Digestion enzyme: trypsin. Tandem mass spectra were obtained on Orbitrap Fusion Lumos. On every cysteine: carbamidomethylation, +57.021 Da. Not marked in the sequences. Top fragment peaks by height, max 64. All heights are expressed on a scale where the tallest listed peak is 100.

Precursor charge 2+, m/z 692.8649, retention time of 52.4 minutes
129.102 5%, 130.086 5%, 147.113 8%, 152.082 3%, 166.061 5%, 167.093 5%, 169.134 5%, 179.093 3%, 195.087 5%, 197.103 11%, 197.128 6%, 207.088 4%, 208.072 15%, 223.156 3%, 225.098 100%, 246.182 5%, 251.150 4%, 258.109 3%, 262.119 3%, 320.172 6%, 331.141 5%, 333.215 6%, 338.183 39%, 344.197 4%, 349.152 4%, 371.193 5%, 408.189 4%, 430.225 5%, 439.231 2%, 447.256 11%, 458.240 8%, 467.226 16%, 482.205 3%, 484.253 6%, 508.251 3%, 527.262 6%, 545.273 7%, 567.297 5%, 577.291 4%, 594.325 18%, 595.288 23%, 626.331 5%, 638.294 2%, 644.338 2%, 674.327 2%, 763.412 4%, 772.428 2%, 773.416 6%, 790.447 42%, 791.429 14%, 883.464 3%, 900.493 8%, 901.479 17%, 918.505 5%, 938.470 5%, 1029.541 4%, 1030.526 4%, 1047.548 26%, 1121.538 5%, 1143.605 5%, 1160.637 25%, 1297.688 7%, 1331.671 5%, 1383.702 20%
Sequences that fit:
  SHLEQPVFNSVK	99%
Modified residues: none
Elemental formula: C62H97N17O19
Theoretical neutral mass: 1383.7147 Da
Precursor error: +0.4 ppm
Intensity explained: 80%
Backbone bonds with an ion: 10 of 11
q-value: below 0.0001
Observed mass: 1383.715 Da
Order not fixed by the main ion series: P6-V7
Marked peaks: 147.113 [y1], 246.182 [y2], 333.215 [y3], 447.256 [y4], 594.325 [y5], 790.447 [y7], 918.505 [y8], 1047.548 [y9], 1160.637 [y10], 1297.688 [y11], 225.098 [b2], 338.183 [b3], 467.226 [b4], 595.288 [b5], 938.470 [b8], 129.102 [y1-H2O], 130.086 [y1-NH3], 773.416 [y7-NH3], 900.493 [y8-H2O], 901.479 [y8-NH3], 1029.541 [y9-H2O], 1030.526 [y9-NH3], 1143.605 [y10-NH3], 207.088 [b2-H2O], 320.172 [b3-H2O], 674.327 [b6-H2O], 1121.538 [b10-H2O], 197.103 [a2], 439.231 [a4], 169.134 [internal PV-CO], 197.128 [internal PV], 223.156 [internal HL-CO], 251.150 [internal HL], 258.109 [internal EQ], 262.119 [internal FN], 331.141 [internal FNS-H2O], 344.197 [internal PVF], 349.152 [internal FNS], 371.193 [internal LEQ], 458.240 [internal PVFN], 508.251 [internal HLEQ], 545.273 [internal PVFNS], 644.338 [internal PVFNSV]